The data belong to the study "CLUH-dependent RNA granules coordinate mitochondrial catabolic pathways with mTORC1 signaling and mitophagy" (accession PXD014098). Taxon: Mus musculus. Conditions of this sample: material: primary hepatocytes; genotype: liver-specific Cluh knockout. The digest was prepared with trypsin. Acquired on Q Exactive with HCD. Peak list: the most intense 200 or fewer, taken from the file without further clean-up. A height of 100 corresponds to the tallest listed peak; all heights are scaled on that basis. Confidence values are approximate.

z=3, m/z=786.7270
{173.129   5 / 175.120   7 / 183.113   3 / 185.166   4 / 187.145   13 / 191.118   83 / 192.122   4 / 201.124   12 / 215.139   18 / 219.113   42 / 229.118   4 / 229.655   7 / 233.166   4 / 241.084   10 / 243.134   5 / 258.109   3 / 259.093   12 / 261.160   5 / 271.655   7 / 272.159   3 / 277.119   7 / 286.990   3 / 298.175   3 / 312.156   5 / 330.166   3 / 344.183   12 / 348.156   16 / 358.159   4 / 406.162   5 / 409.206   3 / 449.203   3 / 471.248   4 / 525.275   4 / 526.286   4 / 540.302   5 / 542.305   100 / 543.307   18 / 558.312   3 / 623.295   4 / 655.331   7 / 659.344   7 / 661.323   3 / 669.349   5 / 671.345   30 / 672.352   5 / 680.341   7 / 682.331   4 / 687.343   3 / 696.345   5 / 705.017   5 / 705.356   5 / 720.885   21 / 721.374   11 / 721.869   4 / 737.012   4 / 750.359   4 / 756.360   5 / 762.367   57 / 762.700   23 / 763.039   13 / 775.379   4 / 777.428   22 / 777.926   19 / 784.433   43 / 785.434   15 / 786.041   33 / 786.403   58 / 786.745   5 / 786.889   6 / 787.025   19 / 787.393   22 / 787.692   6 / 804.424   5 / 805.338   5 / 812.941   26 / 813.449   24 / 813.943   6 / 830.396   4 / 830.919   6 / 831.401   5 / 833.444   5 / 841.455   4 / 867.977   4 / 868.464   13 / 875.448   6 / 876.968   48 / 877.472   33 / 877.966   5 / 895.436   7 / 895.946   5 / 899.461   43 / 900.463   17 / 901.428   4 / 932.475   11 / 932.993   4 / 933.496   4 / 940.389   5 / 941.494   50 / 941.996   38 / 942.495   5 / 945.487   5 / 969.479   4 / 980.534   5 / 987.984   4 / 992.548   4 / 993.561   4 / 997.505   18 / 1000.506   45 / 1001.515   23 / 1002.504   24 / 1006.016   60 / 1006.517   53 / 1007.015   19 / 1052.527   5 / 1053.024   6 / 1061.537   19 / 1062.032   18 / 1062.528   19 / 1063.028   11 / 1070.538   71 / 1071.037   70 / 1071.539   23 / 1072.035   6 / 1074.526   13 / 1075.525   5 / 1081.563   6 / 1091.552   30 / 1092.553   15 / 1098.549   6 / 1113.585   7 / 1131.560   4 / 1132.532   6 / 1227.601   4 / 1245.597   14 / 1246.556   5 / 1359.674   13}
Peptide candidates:
#1 AFEEEQALRGNLTDLEPNGVR [99%]
PTMs: none
Cleavages seen: 16 of 20
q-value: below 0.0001
Taxon: Mus musculus
Measured neutral mass: 2357.159 Da
Order not shown by the fragments: A1-F2, P17-V20
Peak assignments: 175.120 y1, 542.305 y5, 271.655 y5(2+), 671.345 y6, 784.433 y7, 899.461 y8, 1000.506 y9, 1113.585 y10, 720.885 y13(2+), 777.428 y14(2+), 812.941 y15(2+), 876.968 y16(2+), 941.494 y17(2+), 1006.016 y18(2+), 1070.538 y19(2+), 219.113 b2, 348.156 b3, 805.338 b7, 1074.526 b9, 1131.560 b10, 1245.597 b11, 623.295 b11(2+), 525.275 y5-NH3, 804.424 y15-NH3(2+), 867.977 y16-H2O(2+), 868.464 y16-NH3(2+), 932.475 y17-H2O(2+), 932.993 y17-NH3(2+), 997.505 y18-NH3(2+), 1061.537 y19-H2O(2+), 191.118 a2, 187.145 int(LT-CO), 201.124 int(DL-CO), 215.139 int(LT), 229.118 int(DL), 241.084 int(EE-H2O), 243.134 int(LE), 258.109 int(EQ), 259.093 int(EE), 277.119 int(FE), 312.156 int(LTD-H2O), 330.166 int(LTD), 358.159 int(DLE), 406.162 int(FEE), 192.122 a2 isotope, 272.159 y5(2+) isotope, 543.307 y5 isotope, 672.352 y6 isotope, 777.926 y14(2+) isotope, 785.434 y7 isotope, 813.449 y15(2+) isotope, 877.472 y16(2+) isotope, 877.966 y16(2+) 2nd isotope, 900.463 y8 isotope, 933.496 y17-NH3(2+) isotope, 941.996 y17(2+) isotope, 942.495 y17(2+) 2nd isotope, 1001.515 y9 isotope, 1006.517 y18(2+) isotope, 1007.015 y18(2+) 2nd isotope, 1062.032 y19-H2O(2+) isotope, 1062.528 y19-H2O(2+) 2nd isotope, 1063.028 y19-H2O(2+) 3rd isotope, 1071.037 y19(2+) isotope, 1071.539 y19(2+) 2nd isotope, 1072.035 y19(2+) 3rd isotope, 1075.525 b9 isotope